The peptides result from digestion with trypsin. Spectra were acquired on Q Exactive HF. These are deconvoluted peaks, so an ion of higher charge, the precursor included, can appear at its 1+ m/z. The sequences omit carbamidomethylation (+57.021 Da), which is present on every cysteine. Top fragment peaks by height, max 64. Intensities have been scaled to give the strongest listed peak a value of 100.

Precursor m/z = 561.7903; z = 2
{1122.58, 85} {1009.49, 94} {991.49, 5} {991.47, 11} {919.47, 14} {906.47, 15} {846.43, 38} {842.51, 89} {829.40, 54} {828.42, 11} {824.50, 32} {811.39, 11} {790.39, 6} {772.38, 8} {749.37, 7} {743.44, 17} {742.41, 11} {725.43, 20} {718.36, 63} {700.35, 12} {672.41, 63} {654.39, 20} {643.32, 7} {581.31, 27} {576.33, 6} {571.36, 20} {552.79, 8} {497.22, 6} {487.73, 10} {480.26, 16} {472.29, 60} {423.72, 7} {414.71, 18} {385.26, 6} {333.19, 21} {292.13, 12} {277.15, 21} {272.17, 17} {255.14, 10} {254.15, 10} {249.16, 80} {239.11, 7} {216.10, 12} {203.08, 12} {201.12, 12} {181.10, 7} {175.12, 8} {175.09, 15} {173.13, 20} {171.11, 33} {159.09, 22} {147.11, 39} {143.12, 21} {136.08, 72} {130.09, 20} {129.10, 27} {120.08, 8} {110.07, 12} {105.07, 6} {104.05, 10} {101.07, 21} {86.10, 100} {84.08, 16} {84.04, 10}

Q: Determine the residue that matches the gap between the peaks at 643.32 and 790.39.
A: Peak-to-peak difference 147.07; matches phenylalanine (F), residue mass 147.07.

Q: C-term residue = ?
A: Lysine (K).

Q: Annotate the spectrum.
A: 84.04 [immonium Q-NH3], 84.08 [immonium K-NH3], 86.10 [immonium L/I], 101.07 [immonium Q], 110.07 [immonium H], 120.08 [immonium F], 129.10 [y1-H2O], 130.09 [y1-NH3], 136.08 [immonium Y], 147.11 [y1], 159.09 [immonium W], 239.11 [int HT], 249.16 [a2], 277.15 [b2], 292.13 [int YQ], 333.19 [y2], 414.71 [y6-H2O²⁺], 423.72 [y6²⁺], 480.26 [y3], 552.79 [prec-H2O²⁺], 581.31 [y4], 643.32 [b5], 718.36 [y5], 772.38 [b6-H2O], 790.39 [b6], 828.42 [y6-H2O], 829.40 [y6-NH3], 846.43 [y6], 991.47 [y7-H2O], 1009.49 [y7]

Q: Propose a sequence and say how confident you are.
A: IYQHTFWK
ID confidence: 99%

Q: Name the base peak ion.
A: m/z 86.10 is identified as immonium L/I, representing the immonium ion of leucine or isoleucine.

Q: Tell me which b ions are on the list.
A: b2, b5 and b6.

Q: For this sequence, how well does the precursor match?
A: By calculation the m/z is 561.7902, which means an error of +0.2 ppm.